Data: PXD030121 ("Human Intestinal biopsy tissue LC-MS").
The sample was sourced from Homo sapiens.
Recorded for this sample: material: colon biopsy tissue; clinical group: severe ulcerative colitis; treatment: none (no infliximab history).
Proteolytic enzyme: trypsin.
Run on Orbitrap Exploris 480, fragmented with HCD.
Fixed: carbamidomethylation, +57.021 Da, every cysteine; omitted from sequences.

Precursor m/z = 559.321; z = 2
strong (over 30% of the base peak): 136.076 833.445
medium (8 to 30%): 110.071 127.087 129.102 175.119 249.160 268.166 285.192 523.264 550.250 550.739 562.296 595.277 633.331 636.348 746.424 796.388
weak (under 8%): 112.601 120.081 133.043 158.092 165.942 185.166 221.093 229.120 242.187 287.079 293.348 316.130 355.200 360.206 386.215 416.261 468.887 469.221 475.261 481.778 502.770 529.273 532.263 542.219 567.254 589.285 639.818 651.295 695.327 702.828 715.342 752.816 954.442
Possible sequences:
  IK(carb)SLASQATR 0.85
  other 0.15
Molecular formula: C46H84N16O16; Calculated mass: 1116.6251 Da; From protein: ADP-ribosylation factor GTPase-activating protein 3 (ARFGAP3, Q9NP61); Protein positions: 117-126; Protein's organism: Homo sapiens; Neutral mass: 1116.627 Da; Residues whose order the peaks leave open: A8-T9
Annotation:
| m/z | ion |
|---|---|
| 158.092 | y1-NH3 |
| 175.119 | y1 |
| 268.166 | b2-NH3 |
| 285.192 | b2 |
| 355.200 | b3-NH3 |
| 386.215 | b7++ |
| 475.261 | y4 |
| 502.770 | y9++ |
| 562.296 | y5 |
| 633.331 | y6 |
| 746.424 | y7 |
| 833.445 | y8 |